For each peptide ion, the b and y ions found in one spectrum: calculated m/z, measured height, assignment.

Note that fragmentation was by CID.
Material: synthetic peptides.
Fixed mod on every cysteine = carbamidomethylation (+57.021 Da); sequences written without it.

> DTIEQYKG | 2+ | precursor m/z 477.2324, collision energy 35
204.134:94 (y(2))
217.082:250 (b(2))
248.132:10 (y(4)++)
312.653:406 (y(5)++)
330.166:104 (b(3))
367.198:167 (y(3))
369.195:302 (y(6)++)
419.719:52 (y(7)++)
439.716:1000 (b(7)++)
459.209:323 (b(4))
495.256:208 (y(4))
587.267:115 (b(5))
624.299:688 (y(5))
737.383:542 (y(6))
750.330:271 (b(6))

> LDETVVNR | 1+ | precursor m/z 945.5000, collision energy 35
358.161:10 (b(3))
388.230:20 (y(3))
558.277:20 (b(5))
588.346:210 (y(5))
717.389:1000 (y(6))
771.388:10 (b(7))

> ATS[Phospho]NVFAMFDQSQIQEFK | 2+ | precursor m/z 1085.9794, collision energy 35
423.224:120 (y(3))
551.282:250 (y(4))
553.202:40 (b(5))
561.775:20 (y(9)++)
664.366:230 (y(5))
700.270:20 (b(6))
736.348:10 (y(12)++)
771.307:60 (b(7))
792.425:150 (y(6))
809.882:100 (y(13)++)
879.457:420 (y(7))
902.348:100 (b(8))
916.438:30 (y(15)++)
999.937:40 (y(16)++)
1007.516:300 (y(8))
1049.416:190 (b(9))
1050.461:80 (y(17)++)
1122.543:880 (y(9))
1164.443:120 (b(10))
1269.611:1000 (y(10))
1292.502:80 (b(11))
1379.534:20 (b(12))
1400.651:820 (y(11))
1471.689:700 (y(12))
1507.592:20 (b(13))
1618.757:650 (y(13))
1620.676:120 (b(14))
1717.825:60 (y(14))
1748.735:20 (b(15))
1877.778:40 (b(16))

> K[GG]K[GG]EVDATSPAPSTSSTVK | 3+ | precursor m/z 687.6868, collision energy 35
357.201:20 (b(4)++)
403.716:240 (y(8)++)
439.235:30 (y(9)++)
450.233:20 (b(6)++)
485.283:20 (b(2))
487.761:700 (y(10)++)
500.757:120 (b(7)++)
521.293:40 (y(5))
531.277:350 (y(11)++)
544.273:1000 (b(8)++)
581.801:30 (y(12)++)
592.799:100 (b(9)++)
614.326:40 (b(3))
617.320:20 (y(13)++)
622.341:20 (y(6))
628.318:470 (b(10)++)
709.373:30 (y(7))
713.394:30 (b(4))
720.360:30 (b(12)++)
770.884:20 (b(13)++)
788.889:20 (y(16)++)
806.425:720 (y(8))
814.400:20 (b(14)++)
828.421:30 (b(5))
877.463:80 (y(9))
899.458:70 (b(6))
957.974:40 (b(17)++)
974.515:860 (y(10))
1000.506:130 (b(7))
1061.547:80 (y(11))
1087.538:340 (b(8))
1162.595:10 (y(12))
1255.628:20 (b(10))

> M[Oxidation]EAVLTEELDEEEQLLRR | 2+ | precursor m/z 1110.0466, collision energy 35
348.122:10 (b(3))
444.304:20 (y(3))
447.191:20 (b(4))
560.275:30 (b(5))
650.846:70 (y(10)++)
661.323:40 (b(6))
685.447:160 (y(5))
715.368:140 (y(11)++)
779.889:70 (y(12)++)
790.365:20 (b(7))
814.489:130 (y(6))
830.413:70 (y(13)++)
886.955:80 (y(14)++)
919.408:60 (b(8))
936.489:80 (y(15)++)
943.532:120 (y(7))
972.008:790 (y(16)++)
1022.991:20 (b(17)++)
1032.492:50 (b(9))
1036.529:90 (y(17)++)
1072.575:1000 (y(8))
1147.519:150 (b(10))
1187.601:60 (y(9))
1276.561:30 (b(11))
1300.686:100 (y(10))
1405.604:20 (b(12))
1429.728:50 (y(11))
1534.646:20 (b(13))
1558.771:20 (y(12))
1659.818:20 (y(13))

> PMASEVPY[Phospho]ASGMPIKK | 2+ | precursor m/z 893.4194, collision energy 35
275.208:10 (y(2))
300.138:40 (b(3))
387.170:40 (b(4))
485.345:100 (y(4))
516.212:120 (b(5))
586.283:40 (y(10)++)
615.281:260 (b(6))
616.385:50 (y(5))
635.817:30 (y(11)++)
673.407:40 (y(6))
700.338:10 (y(12)++)
712.333:10 (b(7))
743.854:40 (y(13)++)
760.439:50 (y(7))
779.373:120 (y(14)++)
820.367:20 (b(15)++)
831.476:30 (y(8))
844.893:390 (y(15)++)
955.363:10 (b(8))
1026.400:30 (b(9))
1074.505:60 (y(9))
1113.432:10 (b(10))
1170.454:10 (b(11))
1171.558:1000 (y(10))
1270.626:210 (y(11))
1301.494:90 (b(12))
1399.669:20 (y(12))
1486.701:40 (y(13))
1511.631:30 (b(14))
1557.738:20 (y(14))
1639.726:10 (b(15))